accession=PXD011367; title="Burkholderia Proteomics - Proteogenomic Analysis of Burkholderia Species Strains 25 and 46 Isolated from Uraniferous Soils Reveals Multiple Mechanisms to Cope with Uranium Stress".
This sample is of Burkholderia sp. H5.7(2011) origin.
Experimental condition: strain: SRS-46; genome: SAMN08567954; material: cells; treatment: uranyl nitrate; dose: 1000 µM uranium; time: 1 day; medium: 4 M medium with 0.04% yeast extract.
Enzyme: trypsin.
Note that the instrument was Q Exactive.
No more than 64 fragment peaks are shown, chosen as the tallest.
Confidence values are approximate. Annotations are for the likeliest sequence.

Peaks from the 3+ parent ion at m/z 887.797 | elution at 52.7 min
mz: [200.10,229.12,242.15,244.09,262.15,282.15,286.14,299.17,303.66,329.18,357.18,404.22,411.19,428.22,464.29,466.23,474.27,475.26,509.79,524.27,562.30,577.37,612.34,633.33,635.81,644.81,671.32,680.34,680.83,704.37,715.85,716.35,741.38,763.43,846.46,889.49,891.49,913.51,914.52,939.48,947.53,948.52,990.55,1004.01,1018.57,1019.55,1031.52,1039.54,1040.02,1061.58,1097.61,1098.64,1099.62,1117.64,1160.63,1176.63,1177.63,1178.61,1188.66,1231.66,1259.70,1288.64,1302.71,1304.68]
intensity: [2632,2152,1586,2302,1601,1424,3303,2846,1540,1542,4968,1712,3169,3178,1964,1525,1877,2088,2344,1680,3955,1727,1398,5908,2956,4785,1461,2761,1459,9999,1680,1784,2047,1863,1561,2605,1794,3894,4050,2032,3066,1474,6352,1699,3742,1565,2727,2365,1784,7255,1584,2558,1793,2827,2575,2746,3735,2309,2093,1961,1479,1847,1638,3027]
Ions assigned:
262.15 → y2 +SR
404.22 → y4 +AA
475.26 → y5 +A
562.30 → y6 +S
633.33 → y7 +A
704.37 → y8 +A
889.49 → y9 +K[Carbamidomethyl]
990.55 → y10 +T
1061.58 → y11 +A
1160.63 → y12 +V
1231.66 → y13 +A
1302.71 → y14 +A
200.10 → b2 +QA
299.17 → b3 +V
428.22 → b4 +E
612.34 → b6 +IA
741.38 → b7 +E
1288.64 → b12
282.15 → b3-NH3
411.19 → b4-NH3
524.27 → b5-NH3
229.12 → VE internal
242.15 → AAV internal
Proposed peptide: QAVEIAETNFNAAAAVATK[Carbamidomethyl]AASAAASR
Est. probability: 0.90
Formula: C112H185N35O40
Theoretical neutral mass: 2660.3518 Da
Matched intensity: 42%
Precursor neutral mass: 2660.369 Da
Order not fixed by the main ion series: Q1-A2, I5-A6, T8-A12, S26-R27